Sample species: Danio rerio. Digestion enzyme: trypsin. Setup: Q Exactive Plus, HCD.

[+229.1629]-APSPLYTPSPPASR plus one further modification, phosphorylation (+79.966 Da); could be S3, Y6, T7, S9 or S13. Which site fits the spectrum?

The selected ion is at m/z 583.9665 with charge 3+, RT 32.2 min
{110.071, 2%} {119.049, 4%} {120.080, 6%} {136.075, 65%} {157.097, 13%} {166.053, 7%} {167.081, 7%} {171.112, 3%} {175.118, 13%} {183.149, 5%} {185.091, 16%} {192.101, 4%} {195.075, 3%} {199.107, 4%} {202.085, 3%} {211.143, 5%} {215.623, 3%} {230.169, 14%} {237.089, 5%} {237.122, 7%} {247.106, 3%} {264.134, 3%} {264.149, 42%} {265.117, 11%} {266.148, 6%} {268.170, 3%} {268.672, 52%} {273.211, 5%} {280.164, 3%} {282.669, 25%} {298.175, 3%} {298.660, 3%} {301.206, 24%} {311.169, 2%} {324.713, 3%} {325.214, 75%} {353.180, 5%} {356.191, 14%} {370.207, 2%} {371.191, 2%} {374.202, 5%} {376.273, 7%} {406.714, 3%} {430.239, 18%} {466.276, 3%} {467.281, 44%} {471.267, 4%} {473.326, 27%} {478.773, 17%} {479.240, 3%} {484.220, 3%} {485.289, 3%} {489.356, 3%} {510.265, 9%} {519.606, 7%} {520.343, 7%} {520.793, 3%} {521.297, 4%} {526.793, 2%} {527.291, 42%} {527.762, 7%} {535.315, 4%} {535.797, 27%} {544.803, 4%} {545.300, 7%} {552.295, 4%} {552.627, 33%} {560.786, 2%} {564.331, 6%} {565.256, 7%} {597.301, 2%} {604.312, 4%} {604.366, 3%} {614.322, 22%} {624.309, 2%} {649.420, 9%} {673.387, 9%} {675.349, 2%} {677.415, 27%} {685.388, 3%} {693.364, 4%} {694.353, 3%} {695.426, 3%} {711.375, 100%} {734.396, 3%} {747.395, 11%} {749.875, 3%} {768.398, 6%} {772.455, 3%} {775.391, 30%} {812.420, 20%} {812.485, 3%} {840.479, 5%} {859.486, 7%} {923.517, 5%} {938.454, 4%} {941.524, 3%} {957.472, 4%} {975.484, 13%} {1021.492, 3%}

It sits on S3: [+229.1629]-APS[+79.9663]PLYTPSPPASR. Looking at b3 at 565.256, b5 at 775.391 and y9 at 975.484, the match is with S3, not with Y6. Ion evidence (b5 at 775.391, y8 at 812.420 and y9 at 975.484) fits S3, not T7. The ion evidence from y6 at 614.322, y7 at 711.375 and b5 at 775.391 matches a modified S3 and not a modification on S9.

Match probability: 0.99
Fragment annotation: Y immonium 136.075, int(PS-CO) 157.097, int(PS-H2O) 167.081, int(TP-CO) 171.112, y1 175.118, int(PL-CO) 183.149, int(PS) 185.091, int(TP) 199.107, int(PL) 211.143, y4++ 215.623, tag ion 230.169, int(YT-CO) 237.122, int(YT-H2O) 247.106, y5++ 264.149, int(YT) 265.117, int(PPA) 266.148, a1 273.211, y6-H2O++ 298.660, b1 301.206, int(SPPA) 353.180, y7++ 356.191, y8++ 406.714, y4 430.239, b3-H3PO4 467.281, y9-H2O++ 479.240, y5-NH3 510.265, y5 527.291, b4-H3PO4 564.331, b3 565.256, y6-NH3 597.301, y6 614.322, b5-H3PO4 677.415, y7-H2O 693.364, y7-NH3 694.353, y7 711.375, a5 747.395, b5 775.391, y8 812.420, b6-H3PO4 840.479, b6 938.454, b7-H3PO4 941.524, y9-H2O 957.472, y9 975.484, b7-H2O 1021.492